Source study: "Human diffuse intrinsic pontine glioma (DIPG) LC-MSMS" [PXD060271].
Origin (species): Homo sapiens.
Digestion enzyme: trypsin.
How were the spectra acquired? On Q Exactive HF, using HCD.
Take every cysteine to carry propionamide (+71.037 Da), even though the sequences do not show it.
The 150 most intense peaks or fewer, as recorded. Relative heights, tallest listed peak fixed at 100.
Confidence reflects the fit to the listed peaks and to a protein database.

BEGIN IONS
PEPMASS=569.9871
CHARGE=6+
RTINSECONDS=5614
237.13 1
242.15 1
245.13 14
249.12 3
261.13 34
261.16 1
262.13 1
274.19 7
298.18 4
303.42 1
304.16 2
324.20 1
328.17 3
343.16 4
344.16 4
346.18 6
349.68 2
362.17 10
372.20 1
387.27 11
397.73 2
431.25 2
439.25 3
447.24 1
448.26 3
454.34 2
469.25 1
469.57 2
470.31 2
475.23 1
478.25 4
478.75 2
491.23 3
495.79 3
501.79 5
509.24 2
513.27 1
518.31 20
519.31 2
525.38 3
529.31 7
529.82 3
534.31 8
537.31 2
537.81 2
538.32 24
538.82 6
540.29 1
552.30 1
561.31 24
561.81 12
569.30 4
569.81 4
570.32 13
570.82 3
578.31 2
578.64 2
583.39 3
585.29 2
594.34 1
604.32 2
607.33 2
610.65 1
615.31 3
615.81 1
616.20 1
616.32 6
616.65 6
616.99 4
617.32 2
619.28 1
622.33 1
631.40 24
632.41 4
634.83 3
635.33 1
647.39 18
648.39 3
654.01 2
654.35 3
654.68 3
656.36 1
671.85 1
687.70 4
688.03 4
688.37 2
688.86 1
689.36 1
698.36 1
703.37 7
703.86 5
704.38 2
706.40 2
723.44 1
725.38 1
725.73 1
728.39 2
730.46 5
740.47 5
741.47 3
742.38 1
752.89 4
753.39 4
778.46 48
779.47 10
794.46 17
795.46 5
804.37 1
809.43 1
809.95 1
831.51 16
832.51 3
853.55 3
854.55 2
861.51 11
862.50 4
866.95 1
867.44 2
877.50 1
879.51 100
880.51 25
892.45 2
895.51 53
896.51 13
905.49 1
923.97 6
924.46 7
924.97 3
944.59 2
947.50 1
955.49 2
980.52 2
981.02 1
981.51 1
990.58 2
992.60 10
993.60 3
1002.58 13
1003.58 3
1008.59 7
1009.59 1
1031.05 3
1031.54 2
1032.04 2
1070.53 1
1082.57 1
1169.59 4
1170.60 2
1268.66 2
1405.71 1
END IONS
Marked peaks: {"304.16": "y2", "349.68": "y5^2", "454.34": "b4", "469.25": "y12^3", "478.25": "y8^2", "478.75": "y8^2 13C", "518.31": "b10-H2O^2", "525.38": "b5", "578.31": "y15^3", "585.29": "y10^2", "616.32": "y16^3", "616.65": "y16^3 13C", "616.99": "y16^3 13C2", "617.32": "y16^3 13C3", "634.83": "y11^2", "635.33": "y11^2 13C", "654.01": "y17^3", "654.35": "y17^3 13C", "654.68": "y17^3 13C2", "687.70": "y18^3", "688.03": "y18^3 13C", "688.37": "y18^3 13C2", "698.36": "y5", "703.37": "y12^2", "703.86": "y12^2 13C", "723.44": "b7-NH3", "725.38": "y19^3", "740.47": "b7", "741.47": "b7 13C", "752.89": "y13^2", "809.43": "y14^2", "853.55": "b8", "854.55": "b8 13C", "866.95": "y15^2", "867.44": "y15^2 13C", "923.97": "y16^2", "955.49": "y8", "980.52": "y17^2", "981.02": "y17^2 13C", "1031.05": "y18^2", "1070.53": "y9", "1169.59": "y10", "1170.60": "y10 13C", "1268.66": "y11", "1405.71": "y12"}
Suggested sequence: KIVLATNIAETSITINDIVHVVDSGLHKEER (prob. 90%)
Calculated monoisotopic mass: 3413.8518 Da
Mass error: +7.9 ppm
Cleavages seen: 18 of 30
Source protein: ATP-dependent RNA helicase DHX30 (DHX30, Q7L2E3)
Location: 726-756
Taxon: Homo sapiens
Neutral mass: 3413.879 Da
Stretches of unproven order: K1-L4, T6-N7, A9-S12, S24-L26, H27-E29, E30-R31